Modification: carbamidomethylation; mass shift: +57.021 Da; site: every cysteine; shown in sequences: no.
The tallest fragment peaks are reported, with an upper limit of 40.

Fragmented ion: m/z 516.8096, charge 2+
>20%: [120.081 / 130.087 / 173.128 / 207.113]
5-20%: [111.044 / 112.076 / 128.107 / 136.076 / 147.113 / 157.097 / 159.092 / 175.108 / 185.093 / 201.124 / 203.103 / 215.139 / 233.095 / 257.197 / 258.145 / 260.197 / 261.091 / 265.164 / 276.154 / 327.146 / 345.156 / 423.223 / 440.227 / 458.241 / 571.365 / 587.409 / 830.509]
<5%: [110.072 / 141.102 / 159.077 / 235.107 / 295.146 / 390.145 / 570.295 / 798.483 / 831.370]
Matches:
1. TTGWTLIIK 98%
Elemental formula: C49H81N11O13 | Theoretical neutral mass: 1031.6015 Da | Precursor mass error: +3.0 ppm | Share of listed intensity explained: 31% | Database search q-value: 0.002 | Source protein: Methyl-accepting chemotaxis protein (TPE_0963, S6A899) | Order not shown by the fragments: G3-W4, T5-I7
Interpreted peaks:
130.087 y1-NH3
147.113 y1
159.092 imm. W
175.108 a2
185.093 b2-H2O
203.103 b2
260.197 y2
327.146 int TGW-H2O
345.156 int TGW
458.241 int GWTL
587.409 y5
830.509 y7

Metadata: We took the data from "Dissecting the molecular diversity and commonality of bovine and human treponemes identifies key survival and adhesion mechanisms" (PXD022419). Sample details: organism: Treponema pedis; material: cell pellet. Digestion enzyme: trypsin. MS instrument: Q Exactive.